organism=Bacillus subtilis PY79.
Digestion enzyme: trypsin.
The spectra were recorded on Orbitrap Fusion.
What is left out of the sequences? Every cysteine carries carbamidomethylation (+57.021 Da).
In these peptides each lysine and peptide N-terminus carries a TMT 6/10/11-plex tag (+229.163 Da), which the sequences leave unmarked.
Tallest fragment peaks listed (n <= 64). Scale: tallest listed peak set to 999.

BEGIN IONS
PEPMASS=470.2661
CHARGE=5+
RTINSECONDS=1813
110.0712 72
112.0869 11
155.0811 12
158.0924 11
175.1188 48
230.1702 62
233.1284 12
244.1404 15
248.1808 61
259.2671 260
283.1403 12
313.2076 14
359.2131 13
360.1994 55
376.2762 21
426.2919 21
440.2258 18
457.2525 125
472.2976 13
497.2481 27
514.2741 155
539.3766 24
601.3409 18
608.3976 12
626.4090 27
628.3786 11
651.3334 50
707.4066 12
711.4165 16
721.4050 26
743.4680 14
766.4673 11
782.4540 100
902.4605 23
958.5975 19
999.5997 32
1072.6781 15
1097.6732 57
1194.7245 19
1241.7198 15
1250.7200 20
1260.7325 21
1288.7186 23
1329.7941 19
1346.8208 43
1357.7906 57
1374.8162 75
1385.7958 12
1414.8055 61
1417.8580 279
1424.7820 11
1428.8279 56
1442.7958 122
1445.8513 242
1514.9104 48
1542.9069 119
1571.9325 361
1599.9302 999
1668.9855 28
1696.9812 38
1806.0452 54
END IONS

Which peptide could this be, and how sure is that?
1. ELEKRPYAPGPHGPGQR (99%)

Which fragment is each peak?
175.1188 y1 | 360.1994 y3 | 457.2525 y4 | 514.2741 y5 | 651.3334 y6 | 902.4605 y9 | 359.2131 b1 | 472.2976 b2 | 601.3409 b3 | 958.5975 b4 | 1374.8162 b7 | 1445.8513 b8 | 1542.9069 b9 | 1599.9302 b10 | 1696.9812 b11 | 158.0924 y1-NH3 | 440.2258 y4-NH3 | 497.2481 y5-NH3 | 1097.6732 b5-NH3 | 1194.7245 b6-NH3 | 1357.7906 b7-NH3 | 1428.8279 b8-NH3 | 1346.8208 a7 | 1417.8580 a8 | 1514.9104 a9 | 1571.9325 a10 | 1668.9855 a11 | 155.0811 int. PG | 283.1403 int. PGQ | 110.0712 immonium H | 112.0869 immonium R-NH3 | 230.1702 intact tag

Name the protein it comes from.
Small ribosomal subunit protein uS4 (rpsD, P21466), residues 25 to 41.